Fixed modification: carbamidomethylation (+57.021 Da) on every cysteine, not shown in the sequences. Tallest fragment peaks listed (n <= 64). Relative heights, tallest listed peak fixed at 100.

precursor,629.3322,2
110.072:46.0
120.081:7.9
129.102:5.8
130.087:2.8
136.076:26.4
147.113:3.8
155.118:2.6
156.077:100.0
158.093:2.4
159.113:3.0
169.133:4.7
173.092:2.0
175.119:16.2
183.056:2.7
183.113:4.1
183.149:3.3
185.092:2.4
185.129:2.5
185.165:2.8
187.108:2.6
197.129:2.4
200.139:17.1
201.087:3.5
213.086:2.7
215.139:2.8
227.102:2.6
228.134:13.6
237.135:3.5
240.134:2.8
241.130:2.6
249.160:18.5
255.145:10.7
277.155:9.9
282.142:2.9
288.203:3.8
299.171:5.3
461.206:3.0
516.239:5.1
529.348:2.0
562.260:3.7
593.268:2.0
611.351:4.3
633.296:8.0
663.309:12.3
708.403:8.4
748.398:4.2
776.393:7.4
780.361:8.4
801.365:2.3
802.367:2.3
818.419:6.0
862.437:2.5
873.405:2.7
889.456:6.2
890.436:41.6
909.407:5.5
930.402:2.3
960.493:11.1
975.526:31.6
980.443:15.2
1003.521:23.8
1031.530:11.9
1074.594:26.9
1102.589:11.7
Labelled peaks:
156.08	y1
255.15	y2
516.24	b4
663.31	b5
776.39	b6
890.44	b7
1003.52	b8
1102.59	b9
237.14	y2-H2O
241.13	b2-NH3
873.41	b7-NH3
748.40	a6
862.44	a7
975.53	a8
1074.59	a9
200.14	int. LN-CO
228.13	int. LN
562.26	int. REEF
110.07	Imm-H
120.08	Imm-F
Assignment: TREEFLNLVH
Confidence in the match: very high
Modifications: none
Chemical formula: C56H88N16O17
Intensity explained: 60%
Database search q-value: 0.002
Measured neutral mass: 1256.650 Da
Specificity: one end was not made by the enzyme
Order not fixed by the main ion series: T1-E4

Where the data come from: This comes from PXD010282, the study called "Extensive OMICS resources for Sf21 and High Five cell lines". The study covers Spodoptera frugiperda and Trichoplusia ni. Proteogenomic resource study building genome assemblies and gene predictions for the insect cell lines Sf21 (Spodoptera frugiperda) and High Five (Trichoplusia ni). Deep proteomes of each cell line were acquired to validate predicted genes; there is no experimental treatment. Experimental condition: strain: Sf21; material: cells; extract: tryptic peptides, high pH reversed-phase prefractionated; method: MaxQuant Andromeda peak list, HCD FTMS. Digestion was done with trypsin. The software merged each recognised isotope cluster into one peak at charge 1.